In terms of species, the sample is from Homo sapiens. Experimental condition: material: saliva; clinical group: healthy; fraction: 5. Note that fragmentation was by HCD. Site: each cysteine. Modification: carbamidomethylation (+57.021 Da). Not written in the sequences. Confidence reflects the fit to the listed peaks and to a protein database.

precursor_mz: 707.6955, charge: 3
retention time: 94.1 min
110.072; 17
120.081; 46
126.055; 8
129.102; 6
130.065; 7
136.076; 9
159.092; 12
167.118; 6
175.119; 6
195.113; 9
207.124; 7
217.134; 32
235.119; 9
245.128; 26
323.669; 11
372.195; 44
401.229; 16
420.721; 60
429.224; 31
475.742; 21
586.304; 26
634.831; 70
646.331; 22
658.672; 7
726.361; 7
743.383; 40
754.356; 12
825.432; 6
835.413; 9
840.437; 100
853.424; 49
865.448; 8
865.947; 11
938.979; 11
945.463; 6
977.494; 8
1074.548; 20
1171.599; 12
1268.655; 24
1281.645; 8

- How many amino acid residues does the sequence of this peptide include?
  Number of residues: 20.

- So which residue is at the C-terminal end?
  R, that is, arginine.

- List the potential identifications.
  FPFGTGFVPPPHPPPYGPGR
P(correct): 99%
Other contenders: none close

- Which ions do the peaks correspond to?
  110.072 Imm-H; 120.081 Imm-F; 136.076 Imm-Y; 167.118 int(PP-CO); 175.119 y1; 195.113 int(PP); 207.124 int(PH-CO); 217.134 a2; 235.119 int(PH); 245.128 b2; 323.669 y6²⁺; 372.195 y7²⁺; 420.721 y8²⁺; 429.224 int(PPPH); 586.304 y11²⁺; 634.831 y12²⁺; 646.331 y6; 658.672 y19³⁺; 726.361 y7-NH3; 743.383 y7; 754.356 b7; 825.432 a8; 835.413 b8-H2O; 840.437 y8; 853.424 b8; 865.448 y17²⁺; 865.947 y17²⁺ iso1; 938.979 y18²⁺; 977.494 y9; 1074.548 y10; 1171.599 y11; 1268.655 y12; 1281.645 b12